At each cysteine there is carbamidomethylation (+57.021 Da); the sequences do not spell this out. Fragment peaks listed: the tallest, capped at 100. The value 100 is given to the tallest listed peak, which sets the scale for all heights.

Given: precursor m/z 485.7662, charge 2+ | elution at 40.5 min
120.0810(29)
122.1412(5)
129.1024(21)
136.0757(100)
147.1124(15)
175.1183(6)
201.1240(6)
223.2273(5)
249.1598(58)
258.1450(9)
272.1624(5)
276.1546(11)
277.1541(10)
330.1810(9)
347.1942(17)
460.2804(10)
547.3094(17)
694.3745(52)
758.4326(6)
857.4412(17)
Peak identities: 136.0757 is immonium Y | 249.1598 is a2 | 694.3745 is y6 | 120.0810 is immonium F | 129.1024 is y1-H2O | 347.1942 is y3 | 547.3094 is y5 | 857.4412 is y7 | 147.1124 is y1 | 276.1546 is y2 | 277.1541 is b2 | 460.2804 is y4 | 258.1450 is y2-H2O | 201.1240 is internal-SL | 272.1624 is internal-SLA
Peptide: LYFSLAEK (0.99)
PTMs: none | Chemical formula: C47H71N9O13 | Calculated mass: 969.5171 Da | Error: +0.7 ppm | Bond coverage: 7 of 7 | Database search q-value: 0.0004 | Neutral mass: 969.518 Da | Stretches of unproven order: none

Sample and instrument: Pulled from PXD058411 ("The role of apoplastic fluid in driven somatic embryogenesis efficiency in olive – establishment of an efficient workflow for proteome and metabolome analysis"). Species: Olea europaea subsp. europaea. Experimental condition: strain: cultivar Galega vulgar, embryogenic line; material: conditioned culture medium (secretome). Proteins were subjected to digestion with trypsin. Acquired on Orbitrap Exploris 240.